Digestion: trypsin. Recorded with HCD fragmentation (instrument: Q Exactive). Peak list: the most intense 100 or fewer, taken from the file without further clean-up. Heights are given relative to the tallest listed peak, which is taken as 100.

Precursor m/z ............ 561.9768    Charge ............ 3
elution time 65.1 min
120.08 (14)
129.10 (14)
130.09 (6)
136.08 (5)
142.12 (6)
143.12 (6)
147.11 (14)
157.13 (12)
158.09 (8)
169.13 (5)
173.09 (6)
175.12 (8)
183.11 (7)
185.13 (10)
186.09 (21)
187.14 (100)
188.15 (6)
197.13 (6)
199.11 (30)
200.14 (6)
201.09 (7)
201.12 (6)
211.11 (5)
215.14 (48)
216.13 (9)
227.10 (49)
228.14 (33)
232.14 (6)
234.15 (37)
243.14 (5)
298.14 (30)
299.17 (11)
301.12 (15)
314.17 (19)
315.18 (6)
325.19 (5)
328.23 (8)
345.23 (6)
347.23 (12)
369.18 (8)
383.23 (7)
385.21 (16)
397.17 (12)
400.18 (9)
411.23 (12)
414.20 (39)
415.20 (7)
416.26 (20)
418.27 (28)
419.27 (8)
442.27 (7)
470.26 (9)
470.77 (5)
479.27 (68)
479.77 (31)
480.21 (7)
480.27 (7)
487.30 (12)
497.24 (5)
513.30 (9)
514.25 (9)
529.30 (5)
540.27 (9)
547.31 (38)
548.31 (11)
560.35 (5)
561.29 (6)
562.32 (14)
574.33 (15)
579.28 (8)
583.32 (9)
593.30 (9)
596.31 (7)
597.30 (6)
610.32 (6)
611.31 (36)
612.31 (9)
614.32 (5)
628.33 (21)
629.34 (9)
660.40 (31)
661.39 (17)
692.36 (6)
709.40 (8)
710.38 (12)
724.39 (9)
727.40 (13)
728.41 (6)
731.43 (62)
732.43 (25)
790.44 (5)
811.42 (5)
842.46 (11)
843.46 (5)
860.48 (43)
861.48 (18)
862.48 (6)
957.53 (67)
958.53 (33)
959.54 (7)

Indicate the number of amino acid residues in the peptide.
Its length is 16 residues.

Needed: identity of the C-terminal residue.
K, lysine.

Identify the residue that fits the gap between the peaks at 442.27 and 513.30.
For a gap of 71.03, the match is alanine (A), with residue mass 71.04.

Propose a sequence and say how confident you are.
TILNADVPEAIEAISK (confidence 0.99)

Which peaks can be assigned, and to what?
187.14 -> a(2), 479.27 -> y(9)++, 957.53 -> y(9), 731.43 -> y(7), 227.10 -> internal PE, 215.14 -> b(2), 860.48 -> y(8), 414.20 -> internal LNAD, 547.31 -> y(5), 234.15 -> y(2), 611.31 -> b(6)-NH3, 958.53 -> y(9) 13C, 228.14 -> internal LN, 660.40 -> y(6), 479.77 -> y(9)++ 13C, 298.14 -> internal PEA, 199.11 -> internal PE-CO, 418.27 -> y(4), 732.43 -> y(7) 13C, 628.33 -> b(6), 186.09 -> internal NA, 314.17 -> internal EAI, 861.48 -> y(8) 13C, 661.39 -> y(6) 13C, 385.21 -> internal AIEA, 301.12 -> internal NAD, 147.11 -> y(1), 129.10 -> y(1)-H2O, 727.40 -> b(7), 157.13 -> internal AI-CO, 347.23 -> y(3), 411.23 -> internal PEAI, 710.38 -> b(7)-NH3, 548.31 -> y(5) 13C, 299.17 -> internal LNA, 842.46 -> y(8)-H2O, 185.13 -> internal AI, 629.34 -> b(6) 13C, 470.26 -> y(9)-H2O++, 216.13 -> y(2)-H2O, 612.31 -> b(6)-NH3 13C, 540.27 -> internal PEAIE, 400.18 -> internal NADV, 513.30 -> b(5), 328.23 -> b(3), 709.40 -> b(7)-H2O, 158.09 -> internal NA-CO, 419.27 -> y(4) 13C, 480.27 -> y(9)++ 13C2, 442.27 -> b(4), 415.20 -> internal LNAD 13C, 201.09 -> internal EA, 959.54 -> y(9) 13C2, 188.15 -> a(2) 13C, 201.12 -> y(4)-NH3++, 200.14 -> internal LN-CO, 173.09 -> internal EA-CO, 315.18 -> internal EAI 13C, 728.41 -> b(7) 13C, 862.48 -> y(8) 13C2, 197.13 -> b(2)-H2O, 130.09 -> y(1)-NH3, 610.32 -> b(6)-H2O, 529.30 -> y(5)-H2O, 243.14 -> internal IE, 843.46 -> y(8)-H2O 13C, 470.77 -> y(9)-H2O++ 13C

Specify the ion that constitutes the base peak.
The signal at m/z 187.14 corresponds to a(2), namely the first 2 residues (TI), charge 1+, minus CO.

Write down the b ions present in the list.
b2, b3, b4, b5, b6 and b7.

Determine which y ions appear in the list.
y1, y2, y3, y4, y5, y6, y7, y8 and y9.